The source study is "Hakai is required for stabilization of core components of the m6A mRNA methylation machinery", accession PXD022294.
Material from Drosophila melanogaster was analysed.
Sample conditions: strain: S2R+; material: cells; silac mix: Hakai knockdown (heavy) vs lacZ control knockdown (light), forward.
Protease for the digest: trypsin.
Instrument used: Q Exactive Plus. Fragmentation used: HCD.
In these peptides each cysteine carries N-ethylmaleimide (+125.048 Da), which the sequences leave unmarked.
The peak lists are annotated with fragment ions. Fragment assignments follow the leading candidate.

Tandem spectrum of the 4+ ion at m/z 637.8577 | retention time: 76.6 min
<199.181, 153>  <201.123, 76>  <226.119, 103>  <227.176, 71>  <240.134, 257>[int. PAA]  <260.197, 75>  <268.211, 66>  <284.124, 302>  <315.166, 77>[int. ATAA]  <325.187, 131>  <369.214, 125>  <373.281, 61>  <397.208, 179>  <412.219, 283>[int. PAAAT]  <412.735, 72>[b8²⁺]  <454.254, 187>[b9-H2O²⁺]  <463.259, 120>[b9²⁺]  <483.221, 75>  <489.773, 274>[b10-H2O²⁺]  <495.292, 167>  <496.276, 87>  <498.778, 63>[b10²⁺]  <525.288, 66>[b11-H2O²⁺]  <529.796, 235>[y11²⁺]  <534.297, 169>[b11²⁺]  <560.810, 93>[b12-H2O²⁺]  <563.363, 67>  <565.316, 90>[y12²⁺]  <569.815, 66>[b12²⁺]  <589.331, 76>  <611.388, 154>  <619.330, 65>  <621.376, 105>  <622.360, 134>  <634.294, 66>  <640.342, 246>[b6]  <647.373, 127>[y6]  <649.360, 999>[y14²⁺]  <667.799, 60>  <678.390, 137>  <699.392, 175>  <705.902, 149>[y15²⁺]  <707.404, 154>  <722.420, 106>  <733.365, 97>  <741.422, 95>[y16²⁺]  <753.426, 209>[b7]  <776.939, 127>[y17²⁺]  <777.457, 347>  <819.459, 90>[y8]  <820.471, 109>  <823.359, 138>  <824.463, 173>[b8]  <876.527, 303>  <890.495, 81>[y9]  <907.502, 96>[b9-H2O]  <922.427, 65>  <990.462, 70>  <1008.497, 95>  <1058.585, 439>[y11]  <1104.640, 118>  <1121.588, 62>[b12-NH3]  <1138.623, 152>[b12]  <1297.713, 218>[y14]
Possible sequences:
* RVPTEGLATAAAIPAAPAAATPTSSKK | 0.99
PTMs: none
Chemical formula: C111H190N32O36
Calculated mass: 2547.4021 Da
Mass error: -0.1 ppm
Share of listed intensity explained: 55%
Bonds covered: 13 of 26
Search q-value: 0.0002
Protein match: JIL-1 anchoring and stabilizing protein, isoform A (Jasper, Q9VAA9)
Location: 174-200
Residues the ladder does not order: R1-G6, P14-A15, P17-A18, A20-T21, P22-K27